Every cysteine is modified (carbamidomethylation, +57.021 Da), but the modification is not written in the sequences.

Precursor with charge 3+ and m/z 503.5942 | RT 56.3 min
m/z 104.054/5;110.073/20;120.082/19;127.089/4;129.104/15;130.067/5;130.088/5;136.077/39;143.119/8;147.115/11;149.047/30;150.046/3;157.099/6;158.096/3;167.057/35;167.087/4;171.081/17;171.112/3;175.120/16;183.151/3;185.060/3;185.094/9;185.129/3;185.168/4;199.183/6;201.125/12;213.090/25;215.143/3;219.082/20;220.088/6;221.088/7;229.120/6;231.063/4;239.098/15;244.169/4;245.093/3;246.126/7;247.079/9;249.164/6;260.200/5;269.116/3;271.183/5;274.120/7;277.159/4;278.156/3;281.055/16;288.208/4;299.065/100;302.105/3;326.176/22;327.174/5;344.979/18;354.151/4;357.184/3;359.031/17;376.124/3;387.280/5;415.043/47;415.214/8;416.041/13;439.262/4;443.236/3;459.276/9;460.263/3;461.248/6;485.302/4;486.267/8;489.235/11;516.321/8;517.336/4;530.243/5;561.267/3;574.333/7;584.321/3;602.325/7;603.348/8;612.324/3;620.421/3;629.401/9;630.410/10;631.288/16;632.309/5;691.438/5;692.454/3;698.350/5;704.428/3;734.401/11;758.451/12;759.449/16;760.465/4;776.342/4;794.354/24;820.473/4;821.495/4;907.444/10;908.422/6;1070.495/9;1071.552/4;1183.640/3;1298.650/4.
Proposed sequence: IPDIYIYTDHMK
ID confidence: 99%
Modified residues: none
Molecular formula: C70H105N15O20S
Precursor error: +15.0 ppm
Matched intensity: 23%
Protein: RNA 3'-terminal phosphate cyclase-like protein (RCL1, Q9Y2P8)
Position in protein: 220-231
Species: Homo sapiens
Precursor neutral mass: 1507.761 Da
Cleavage: one end was not made by the enzyme
Order not shown by the fragments: P2-D3
What each peak is: imm. M at 104.054, imm. H at 110.073, y1-H2O+ at 129.104, y1-NH3+ at 130.088, imm. Y at 136.077, y1+ at 147.115, a2+ at 183.151, y2+ at 278.156, b3+ at 326.176, y3+ at 415.214, b4+ at 439.262, y4+ at 530.243, a5+ at 574.333, b5-H2O+ at 584.321, b5+ at 602.325, y5+ at 631.288, y11++ at 698.350, y6-H2O+ at 776.342, y6+ at 794.354, y7+ at 907.444, y8+ at 1070.495

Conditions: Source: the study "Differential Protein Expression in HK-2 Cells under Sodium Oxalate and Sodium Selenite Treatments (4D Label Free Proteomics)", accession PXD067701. Sample origin: Homo sapiens. Sample details: strain: HK-2; material: cells; treatment: sodium oxalate. Cleaved with trypsin. The peptide ions were fragmented by HCD; the mass spectrometer was Q Exactive.